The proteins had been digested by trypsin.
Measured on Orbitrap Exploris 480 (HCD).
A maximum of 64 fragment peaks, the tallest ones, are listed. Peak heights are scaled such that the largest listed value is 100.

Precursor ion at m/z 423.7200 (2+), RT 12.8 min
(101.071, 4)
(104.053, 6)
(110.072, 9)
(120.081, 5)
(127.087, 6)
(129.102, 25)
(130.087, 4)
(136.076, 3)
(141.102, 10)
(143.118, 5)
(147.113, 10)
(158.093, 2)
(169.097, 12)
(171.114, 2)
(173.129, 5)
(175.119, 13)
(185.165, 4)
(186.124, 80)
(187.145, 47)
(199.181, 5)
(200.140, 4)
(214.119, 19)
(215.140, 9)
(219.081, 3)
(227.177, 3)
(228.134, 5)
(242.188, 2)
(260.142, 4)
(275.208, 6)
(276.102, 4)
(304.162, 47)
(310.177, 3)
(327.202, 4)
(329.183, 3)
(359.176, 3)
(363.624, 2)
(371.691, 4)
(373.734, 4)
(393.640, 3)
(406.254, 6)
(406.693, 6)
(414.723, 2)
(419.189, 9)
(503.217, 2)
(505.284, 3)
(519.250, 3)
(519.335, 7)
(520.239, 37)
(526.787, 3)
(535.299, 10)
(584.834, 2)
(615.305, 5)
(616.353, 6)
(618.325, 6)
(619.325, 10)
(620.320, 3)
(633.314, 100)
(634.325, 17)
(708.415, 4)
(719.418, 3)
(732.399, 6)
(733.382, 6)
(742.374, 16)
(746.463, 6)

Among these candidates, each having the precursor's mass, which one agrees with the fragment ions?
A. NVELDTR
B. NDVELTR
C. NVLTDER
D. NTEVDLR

Pick C, NVLTDER. For the b and y ions, the match counts are 4 for A, 2 for B, 8 for C and 2 for D.

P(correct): 0.99
Fragment assignments: 633.314 y5, 186.124 a2, 304.162 y2, 187.145 internal LT-CO, 520.239 y4, 214.119 b2, 175.119 y1, 419.189 y3, 215.140 internal LT, 732.399 y6, 615.305 y5-H2O, 327.202 b3, 310.177 b3-NH3, 503.217 y4-NH3, 158.093 y1-NH3